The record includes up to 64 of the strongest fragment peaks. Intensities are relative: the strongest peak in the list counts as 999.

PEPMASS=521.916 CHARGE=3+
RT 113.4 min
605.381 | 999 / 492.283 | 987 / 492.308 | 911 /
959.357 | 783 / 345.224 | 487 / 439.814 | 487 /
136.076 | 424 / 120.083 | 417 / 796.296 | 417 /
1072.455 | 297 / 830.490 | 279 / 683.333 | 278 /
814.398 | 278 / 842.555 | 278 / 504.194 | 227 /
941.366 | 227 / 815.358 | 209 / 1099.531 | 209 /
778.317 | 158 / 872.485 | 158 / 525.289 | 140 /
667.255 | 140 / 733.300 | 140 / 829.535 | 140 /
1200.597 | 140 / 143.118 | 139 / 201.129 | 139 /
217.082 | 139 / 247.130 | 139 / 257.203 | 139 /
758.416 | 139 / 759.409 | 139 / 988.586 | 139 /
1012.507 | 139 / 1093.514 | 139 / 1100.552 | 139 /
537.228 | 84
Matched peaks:
345.224	y3
605.381	y5
1012.507	y8
1099.531	y9
1200.597	y10
217.082	b2
667.255	b6
796.296	b7
959.357	b8
1072.455	b9
941.366	b8-18
120.083	Imm-F
136.076	Imm-Y
Candidates, best first:
* SEFTSDEYLFGIR (prob. 99%)
Elemental formula: C71H102N16O24; Monoisotopic mass: 1562.7253 Da; Explained intensity: 45%; Measured neutral mass: 1562.726 Da

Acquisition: The biological material was derived from Fasciola hepatica. Recorded for this sample: material: extracellular vesicles from excretory-secretory products; time: adult stage, 5 h culture; extract: gravity flow dialysis isolation. The proteins had been digested by trypsin.